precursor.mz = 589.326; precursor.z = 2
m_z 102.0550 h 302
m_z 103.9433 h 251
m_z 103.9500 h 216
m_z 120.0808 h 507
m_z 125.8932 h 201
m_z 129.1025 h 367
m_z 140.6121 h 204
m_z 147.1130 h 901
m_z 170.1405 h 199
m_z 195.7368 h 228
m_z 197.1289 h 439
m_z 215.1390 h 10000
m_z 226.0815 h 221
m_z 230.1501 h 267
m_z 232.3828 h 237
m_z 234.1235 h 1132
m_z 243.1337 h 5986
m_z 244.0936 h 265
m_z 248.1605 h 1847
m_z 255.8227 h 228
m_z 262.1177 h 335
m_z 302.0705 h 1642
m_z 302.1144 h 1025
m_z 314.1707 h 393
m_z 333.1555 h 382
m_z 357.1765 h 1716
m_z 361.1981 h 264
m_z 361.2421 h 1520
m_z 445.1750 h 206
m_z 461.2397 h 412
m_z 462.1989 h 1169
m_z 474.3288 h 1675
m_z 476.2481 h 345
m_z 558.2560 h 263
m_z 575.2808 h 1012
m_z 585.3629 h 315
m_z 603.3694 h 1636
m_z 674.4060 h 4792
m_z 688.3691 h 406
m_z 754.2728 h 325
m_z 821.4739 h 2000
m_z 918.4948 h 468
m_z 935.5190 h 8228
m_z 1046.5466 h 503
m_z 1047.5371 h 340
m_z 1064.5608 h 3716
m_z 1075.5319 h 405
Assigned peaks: 147.1130 y1 +K, 248.1605 y2 +T, 361.2421 y3 +L, 474.3288 y4 +L, 603.3694 y5 +E, 674.4060 y6 +A, 821.4739 y7 +F, 935.5190 y8 +N, 1064.5608 y9 +E, 243.1337 b2 +IE, 357.1765 b3 +N, 575.2808 b5 +FA, 129.1025 y1-H2O, 230.1501 y2-H2O, 585.3629 y5-H2O, 918.4948 y8-NH3, 1046.5466 y9-H2O, 1047.5371 y9-NH3, 558.2560 b5-NH3, 215.1390 a2, 226.0815 internal EN-H2O, 234.1235 internal NF-CO, 244.0936 internal EN, 262.1177 internal NF, 314.1707 internal AEL, 333.1555 internal NFA, 461.2397 internal FAEL, 462.1989 internal ENFA, 102.0550 imm(E), 120.0808 imm(F)
Assignment: IENFAELLTK
Confidence: 99%
Molecular formula: C54H88N12O17; Monoisotopic mass: 1176.6390 Da; Bond coverage: 9 of 9; Neutral mass: 1176.637 Da

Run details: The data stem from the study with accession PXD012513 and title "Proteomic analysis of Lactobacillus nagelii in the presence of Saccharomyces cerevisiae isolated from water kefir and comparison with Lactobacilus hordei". Sample conditions: organism: Liquorilactobacillus hordei; strain: TMW 1.1822; material: whole culture cells; treatment: none (single culture); time: 10 hour; medium: water kefir medium. The protease used was trypsin. Tandem mass spectra were obtained on Q Exactive HF by means of HCD fragmentation.